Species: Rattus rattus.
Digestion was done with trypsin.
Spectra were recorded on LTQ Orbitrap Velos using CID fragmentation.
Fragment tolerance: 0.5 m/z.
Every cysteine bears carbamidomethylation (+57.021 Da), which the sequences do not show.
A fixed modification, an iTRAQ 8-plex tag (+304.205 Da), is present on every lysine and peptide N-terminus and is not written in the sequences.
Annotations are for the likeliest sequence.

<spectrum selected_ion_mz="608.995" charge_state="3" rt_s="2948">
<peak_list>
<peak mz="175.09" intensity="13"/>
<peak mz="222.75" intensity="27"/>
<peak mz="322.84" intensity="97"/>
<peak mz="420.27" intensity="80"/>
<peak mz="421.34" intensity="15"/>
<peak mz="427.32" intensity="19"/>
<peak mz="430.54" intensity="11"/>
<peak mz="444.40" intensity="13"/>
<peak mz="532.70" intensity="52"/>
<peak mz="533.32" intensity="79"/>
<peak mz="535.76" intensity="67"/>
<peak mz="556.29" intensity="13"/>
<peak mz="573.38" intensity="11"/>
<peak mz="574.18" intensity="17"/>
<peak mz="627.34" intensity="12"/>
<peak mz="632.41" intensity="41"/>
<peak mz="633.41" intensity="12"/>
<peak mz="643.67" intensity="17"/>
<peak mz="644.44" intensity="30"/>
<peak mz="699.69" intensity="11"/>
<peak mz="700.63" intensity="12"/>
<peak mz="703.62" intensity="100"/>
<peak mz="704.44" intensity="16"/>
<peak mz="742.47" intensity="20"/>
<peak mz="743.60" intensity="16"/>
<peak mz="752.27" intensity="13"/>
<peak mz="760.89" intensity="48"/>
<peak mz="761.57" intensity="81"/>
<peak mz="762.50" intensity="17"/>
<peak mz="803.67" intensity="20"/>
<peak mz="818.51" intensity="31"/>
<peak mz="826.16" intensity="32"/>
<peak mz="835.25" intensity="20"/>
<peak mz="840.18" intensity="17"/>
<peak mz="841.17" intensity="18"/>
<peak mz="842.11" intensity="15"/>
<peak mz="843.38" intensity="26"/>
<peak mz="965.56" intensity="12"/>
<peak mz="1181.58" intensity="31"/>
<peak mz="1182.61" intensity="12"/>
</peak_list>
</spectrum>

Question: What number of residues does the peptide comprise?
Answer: It has 13 residues.

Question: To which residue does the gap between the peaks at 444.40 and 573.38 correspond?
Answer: Spacing 128.98 -> glutamate (E), residue mass 129.04.

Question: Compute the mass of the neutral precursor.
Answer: The value is 1823.963 Da, the product of (m/z − 1.00728) and 3.

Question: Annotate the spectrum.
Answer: y1 175.09; y3 444.40; y3²⁺ 222.75; y4 573.38; y5 644.44; y5²⁺ 322.84; y9²⁺ 532.70; y12²⁺ 703.62; b1 420.27; b2 533.32; b3 632.41; b4 761.57; b5 818.51; b6 965.56; b8 1181.58; b12²⁺ 826.16; y3-NH3 427.32; y4-NH3 556.29; b1+i 421.34; b3+i 633.41; b4+i 762.50; b8+i 1182.61

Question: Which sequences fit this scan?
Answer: DLVEGFTDAEIRR [0.99]

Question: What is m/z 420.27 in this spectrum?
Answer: m/z 420.27 is b1: the first residue (D), charge 1+.

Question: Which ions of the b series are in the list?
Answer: b1, b2, b3, b4, b5, b6, b8 and b12.

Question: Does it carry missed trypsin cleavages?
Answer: It contains 1, located after R12.